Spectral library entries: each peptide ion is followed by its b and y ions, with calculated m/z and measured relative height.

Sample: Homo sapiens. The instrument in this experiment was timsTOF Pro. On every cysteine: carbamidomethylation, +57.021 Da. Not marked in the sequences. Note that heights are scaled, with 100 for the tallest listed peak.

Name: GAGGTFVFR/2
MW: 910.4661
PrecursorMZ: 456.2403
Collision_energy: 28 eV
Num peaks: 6
322.187 38 y2
421.256 91 y3
568.324 47 y4
669.372 49 y5
726.393 100 y6
783.415 58 y7

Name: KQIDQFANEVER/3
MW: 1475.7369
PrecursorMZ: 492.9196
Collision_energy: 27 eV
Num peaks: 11
304.162 47 y2
370.245 100 b3
403.230 84 y3
485.272 62 b4
532.273 59 y4
613.330 95 b5
646.315 66 y5
717.353 57 y6
760.399 68 b6
831.436 66 b7
864.421 58 y7

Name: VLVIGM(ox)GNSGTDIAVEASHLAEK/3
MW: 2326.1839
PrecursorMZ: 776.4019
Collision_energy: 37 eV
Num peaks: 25
312.228 100 b3
347.193 76 y3
425.312 53 b4
442.727 84 y8++
460.277 39 y4
597.336 41 y5
641.836 43 y12++
684.367 36 y6
720.870 64 y14++
755.405 61 y7
764.386 51 y15++
800.433 62 b8
849.918 38 y17++
884.447 68 y8
887.466 77 b9
923.436 76 y18++
934.465 52 b19++
951.947 14 y19++
983.516 14 y9
1008.489 52 y20++
1054.553 51 y10
1058.023 43 y21++
1160.562 31 b12
1282.664 36 y12
1383.711 30 y13

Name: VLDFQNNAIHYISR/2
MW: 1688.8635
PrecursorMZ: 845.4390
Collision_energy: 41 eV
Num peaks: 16
328.187 100 b3
375.235 17 y3
475.255 74 b4
538.298 33 y4
675.357 79 y5
717.357 42 b6
788.441 15 y6
831.400 25 b7
902.437 30 b8
973.521 51 y8
1015.521 31 b9
1087.564 32 y9
1152.580 31 b10
1215.623 6 y10
1362.691 25 y11
1428.727 47 b12

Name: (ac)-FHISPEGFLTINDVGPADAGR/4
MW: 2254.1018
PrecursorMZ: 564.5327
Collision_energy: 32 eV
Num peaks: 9
322.162 59 y7++
377.182 92 b6++
527.261 66 b4
586.293 77 y6
624.314 15 b5
643.316 48 y7
723.373 36 y14++
742.384 100 y8
810.378 67 b7

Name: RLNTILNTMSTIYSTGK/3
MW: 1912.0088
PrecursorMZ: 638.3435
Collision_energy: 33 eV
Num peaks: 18
305.182 29 y3
356.229 15 b6++
392.214 42 y4
463.775 25 b8++
485.283 52 b4
555.277 42 y5
598.367 50 b5
623.335 4 b11++
668.361 19 y6
711.451 63 b6
769.409 26 y7
825.494 30 b7
856.441 100 y8
926.542 21 b8
987.482 11 y9
1057.582 26 b9
1088.529 12 y10
1315.656 22 y12

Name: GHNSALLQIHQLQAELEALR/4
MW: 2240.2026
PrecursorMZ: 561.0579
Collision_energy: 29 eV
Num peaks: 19
288.203 70 y2
347.188 75 b7++
359.240 60 y3
467.200 97 b5
488.283 50 y4
536.288 68 b10++
580.284 71 b6
600.318 100 b11++
601.367 69 y5
656.860 91 b12++
693.368 25 b7
720.889 89 b13++
730.409 69 y6
801.446 56 y7
820.929 100 b15++
821.426 53 b8
831.470 61 y14++
934.510 91 b9
1170.648 10 y10